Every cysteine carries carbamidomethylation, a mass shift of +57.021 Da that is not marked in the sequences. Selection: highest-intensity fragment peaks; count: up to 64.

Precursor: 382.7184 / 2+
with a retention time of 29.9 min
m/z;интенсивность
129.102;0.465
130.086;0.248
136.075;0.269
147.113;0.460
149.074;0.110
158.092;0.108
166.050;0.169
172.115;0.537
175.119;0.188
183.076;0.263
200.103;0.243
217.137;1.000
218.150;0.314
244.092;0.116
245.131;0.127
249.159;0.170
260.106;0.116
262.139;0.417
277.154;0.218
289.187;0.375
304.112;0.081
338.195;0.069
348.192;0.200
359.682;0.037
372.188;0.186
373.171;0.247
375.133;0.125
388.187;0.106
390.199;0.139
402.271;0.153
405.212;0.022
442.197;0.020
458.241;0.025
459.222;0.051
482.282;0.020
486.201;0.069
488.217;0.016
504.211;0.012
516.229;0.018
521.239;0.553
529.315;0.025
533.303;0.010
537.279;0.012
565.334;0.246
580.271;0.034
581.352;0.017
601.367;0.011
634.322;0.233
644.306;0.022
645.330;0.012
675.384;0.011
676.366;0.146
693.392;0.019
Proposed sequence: AQYLAAK
Posterior probability: 99%
Modified residues: none
Elemental formula: C35H57N9O10
Monoisotopic mass: 763.4228 Da
Error: -0.8 ppm
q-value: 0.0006
Neutral mass: 763.422 Da
Residues whose order the peaks leave open: none
Peaks accounted for:
147.113 y(1)+
218.150 y(2)+
289.187 y(3)+
402.271 y(4)+
565.334 y(5)+
693.392 y(6)+
200.103 b(2)+
129.102 y(1)-H2O+
130.086 y(1)-NH3+
676.366 y(6)-NH3+
183.076 b(2)-NH3+
458.241 b(4)-H2O+
459.222 b(4)-NH3+
348.192 YLA internal
405.212 QYL internal
136.075 imm(Y)

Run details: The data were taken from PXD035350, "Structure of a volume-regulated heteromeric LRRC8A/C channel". The study covers Homo sapiens and Mus musculus. Cleavage enzyme: trypsin. The measurements were made on Orbitrap Exploris 480.